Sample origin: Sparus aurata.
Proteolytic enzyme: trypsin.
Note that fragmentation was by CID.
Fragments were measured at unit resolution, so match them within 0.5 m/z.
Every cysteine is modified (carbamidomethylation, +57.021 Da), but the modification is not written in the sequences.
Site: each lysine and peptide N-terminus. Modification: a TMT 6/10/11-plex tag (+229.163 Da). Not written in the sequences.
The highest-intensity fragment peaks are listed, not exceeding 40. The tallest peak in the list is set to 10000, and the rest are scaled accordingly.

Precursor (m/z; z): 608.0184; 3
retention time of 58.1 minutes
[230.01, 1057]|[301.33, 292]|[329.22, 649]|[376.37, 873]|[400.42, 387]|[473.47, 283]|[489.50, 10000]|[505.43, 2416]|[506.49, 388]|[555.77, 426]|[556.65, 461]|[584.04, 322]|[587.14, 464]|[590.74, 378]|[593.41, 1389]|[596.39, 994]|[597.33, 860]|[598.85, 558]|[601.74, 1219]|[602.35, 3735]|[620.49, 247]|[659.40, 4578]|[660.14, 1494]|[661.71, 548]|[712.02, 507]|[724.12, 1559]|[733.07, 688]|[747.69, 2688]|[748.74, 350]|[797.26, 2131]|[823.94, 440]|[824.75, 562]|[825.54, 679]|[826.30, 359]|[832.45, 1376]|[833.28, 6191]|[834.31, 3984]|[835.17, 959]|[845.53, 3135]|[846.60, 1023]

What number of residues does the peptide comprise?
Residues: 10.

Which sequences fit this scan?
#1 VATTQDKDEK - very strong, 99%

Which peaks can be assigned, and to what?
a1 (301.33); b1 (329.22); y1 (376.37); b2 (400.42); a3 (473.47); y4^2 (489.50); y2 (505.43); y2 iso1 (506.49); y3 (620.49); b8^2 (659.40); y7^2 (661.71); y8^2 (712.02); b9^2 (724.12); y9^2 (747.69); b6 (845.53); b6 iso1 (846.60)

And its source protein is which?
Sodium/potassium-transporting ATPase subunit alpha (atp1a3a, A0A671TJJ6), residues 40 to 49.

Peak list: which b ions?
b1, b2, b6, b8 and b9.

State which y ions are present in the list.
y1, y2, y3, y4, y7, y8 and y9.

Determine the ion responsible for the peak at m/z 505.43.
Peak m/z 505.43 -> y2: the last 2 residues (EK), charge 1+.